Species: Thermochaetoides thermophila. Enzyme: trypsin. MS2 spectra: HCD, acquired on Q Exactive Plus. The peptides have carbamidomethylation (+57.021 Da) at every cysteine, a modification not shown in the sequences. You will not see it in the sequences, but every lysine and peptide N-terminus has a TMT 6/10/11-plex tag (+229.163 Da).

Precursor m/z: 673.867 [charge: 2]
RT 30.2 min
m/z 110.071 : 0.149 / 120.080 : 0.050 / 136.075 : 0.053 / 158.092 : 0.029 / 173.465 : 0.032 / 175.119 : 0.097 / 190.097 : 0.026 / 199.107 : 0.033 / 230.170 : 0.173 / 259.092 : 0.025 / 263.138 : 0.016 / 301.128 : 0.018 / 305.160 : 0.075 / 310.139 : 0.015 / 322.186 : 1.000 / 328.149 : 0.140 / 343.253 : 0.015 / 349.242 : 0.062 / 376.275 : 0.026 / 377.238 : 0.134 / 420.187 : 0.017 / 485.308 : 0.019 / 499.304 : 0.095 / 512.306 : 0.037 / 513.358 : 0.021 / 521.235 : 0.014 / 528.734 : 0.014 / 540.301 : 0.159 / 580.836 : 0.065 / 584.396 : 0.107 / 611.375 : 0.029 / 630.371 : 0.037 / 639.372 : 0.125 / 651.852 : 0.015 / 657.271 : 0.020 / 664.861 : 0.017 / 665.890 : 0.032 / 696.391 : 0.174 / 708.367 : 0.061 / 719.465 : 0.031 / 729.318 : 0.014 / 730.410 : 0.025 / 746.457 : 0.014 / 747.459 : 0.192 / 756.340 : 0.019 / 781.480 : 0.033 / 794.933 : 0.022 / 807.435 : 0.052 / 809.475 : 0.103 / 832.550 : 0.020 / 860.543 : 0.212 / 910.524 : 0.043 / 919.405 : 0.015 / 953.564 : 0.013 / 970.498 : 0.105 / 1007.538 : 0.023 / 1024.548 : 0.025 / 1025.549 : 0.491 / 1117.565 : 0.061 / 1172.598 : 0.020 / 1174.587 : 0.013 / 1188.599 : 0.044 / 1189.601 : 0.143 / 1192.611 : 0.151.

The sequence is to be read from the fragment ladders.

The 2+ precursor ion, m/z 673.867, has neutral mass 1345.719 Da.

Reading the y ions from the C-terminus, with water plus a proton (19.018) as the start:
y1 175.119: +156.101 = R
y2 322.186: +147.067 = F
y? 708.367: +386.181 = a gap, not read here
y? 807.435: +99.068 = V
y? 970.498: +163.063 = Y
Remaining mass between the last y ion and MH+: 376.23 = F with the terminal +229.16

Reading the b ions from the N-terminus, with a proton (1.007) as the start:
b1 377.238: +376.231 = F with the terminal +229.16
b2 540.301: +163.063 = Y
b3 639.372: +99.071 = V
b4 696.391: +57.019 = G
b5 809.475: +113.084 = L/I
b6 910.524: +101.049 = T
b7 1025.549: +115.025 = D
Difference between MH+ less water and the last b ion: 303.17 = perhaps F + R (order unknown)

With a calculated mass of 1345.723 Da, FYVGITDFR is the matched peptide. The mass differences alone cannot distinguish L from I.

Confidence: 99%
Annotated peaks: 120.080 imm. F | 136.075 imm. Y | 158.092 y1-NH3 | 175.119 y1 | 230.170 intact tag | 263.138 internal YV | 305.160 y2-NH3 | 322.186 y2 | 349.242 a1 | 377.238 b1 | 420.187 y3-NH3 | 512.306 a2 | 521.235 y4-NH3 | 540.301 b2 | 611.375 a3 | 639.372 b3 | 664.861 prec-H2O++ | 696.391 b4 | 708.367 y6 | 781.480 a5 | 807.435 y7 | 809.475 b5 | 910.524 b6 | 970.498 y8 | 1007.538 b7-H2O | 1025.549 b7